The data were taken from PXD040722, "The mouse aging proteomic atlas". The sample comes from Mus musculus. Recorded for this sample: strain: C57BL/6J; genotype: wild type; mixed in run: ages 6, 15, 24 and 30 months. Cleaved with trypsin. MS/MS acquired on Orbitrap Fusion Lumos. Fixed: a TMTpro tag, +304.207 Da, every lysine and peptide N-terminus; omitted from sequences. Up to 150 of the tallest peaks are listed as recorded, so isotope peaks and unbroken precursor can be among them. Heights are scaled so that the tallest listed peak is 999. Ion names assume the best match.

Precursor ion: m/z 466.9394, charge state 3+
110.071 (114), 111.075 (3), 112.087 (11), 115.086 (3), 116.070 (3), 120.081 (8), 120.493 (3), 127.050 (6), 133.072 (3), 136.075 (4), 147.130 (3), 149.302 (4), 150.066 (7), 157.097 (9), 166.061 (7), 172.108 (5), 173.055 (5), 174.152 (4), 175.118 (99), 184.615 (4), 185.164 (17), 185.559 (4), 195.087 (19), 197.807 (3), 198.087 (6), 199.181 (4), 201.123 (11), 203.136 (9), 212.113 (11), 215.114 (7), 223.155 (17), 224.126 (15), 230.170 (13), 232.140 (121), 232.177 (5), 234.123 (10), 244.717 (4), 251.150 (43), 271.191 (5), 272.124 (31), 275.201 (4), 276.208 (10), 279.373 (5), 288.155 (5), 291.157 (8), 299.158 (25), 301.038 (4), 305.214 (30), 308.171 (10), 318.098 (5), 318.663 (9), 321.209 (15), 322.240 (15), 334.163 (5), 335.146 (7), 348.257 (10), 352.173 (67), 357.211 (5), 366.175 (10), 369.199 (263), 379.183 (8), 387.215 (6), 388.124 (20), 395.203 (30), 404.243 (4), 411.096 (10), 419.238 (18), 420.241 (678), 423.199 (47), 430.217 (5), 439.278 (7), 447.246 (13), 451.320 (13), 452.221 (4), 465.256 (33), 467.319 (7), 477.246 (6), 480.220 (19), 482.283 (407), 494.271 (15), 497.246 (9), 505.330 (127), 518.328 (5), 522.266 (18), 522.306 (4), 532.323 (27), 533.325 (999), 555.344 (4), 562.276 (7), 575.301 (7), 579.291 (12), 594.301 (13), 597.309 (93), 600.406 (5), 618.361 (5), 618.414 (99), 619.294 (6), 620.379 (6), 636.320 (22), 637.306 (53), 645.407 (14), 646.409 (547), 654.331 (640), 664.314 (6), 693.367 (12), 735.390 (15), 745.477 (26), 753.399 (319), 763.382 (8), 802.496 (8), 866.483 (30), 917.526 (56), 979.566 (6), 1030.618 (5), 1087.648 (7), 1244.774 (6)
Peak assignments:
mz,ion
175.118,y1+
232.140,y2+
369.199,y3+
482.283,y4+
597.309,y5+
299.158,y5++
654.331,y6+
753.399,y7+
866.483,y8+
979.566,y9+
420.241,b1+
533.325,b2+
646.409,b3+
745.477,b4+
802.496,b5+
917.526,b6+
1030.618,b7+
215.114,y2-NH3+
352.173,y3-NH3+
465.256,y4-NH3+
636.320,y6-H2O+
637.306,y6-NH3+
318.663,y6-H2O++
735.390,y7-H2O+
505.330,a2+
618.414,a3+
157.097,internal VG
173.055,internal GD
195.087,internal HG
223.155,internal LH-CO
251.150,internal LH
272.124,internal VGD
308.171,internal LHG
366.175,internal DLH
423.199,internal GDLH
110.071,imm(H)
112.087,imm(R-NH3)
305.214,intact tag
111.075,imm(H) isotope
Possible sequences:
- DLLVGDLHGR - almost certain
PTMs: only the fixed ones; Elemental formula: C55[13C]7H104N16[15N]2O18; Monoisotopic mass: 1397.7952 Da; Precursor mass error: +0.9 ppm; Intensity explained: 89%; Cleavages seen: 9 of 9; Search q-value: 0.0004; Protein: Low-density lipoprotein receptor-related protein 2 (Lrp2, A2ARV4); Measured neutral mass: 1397.796 Da; Order not fixed by the main ion series: none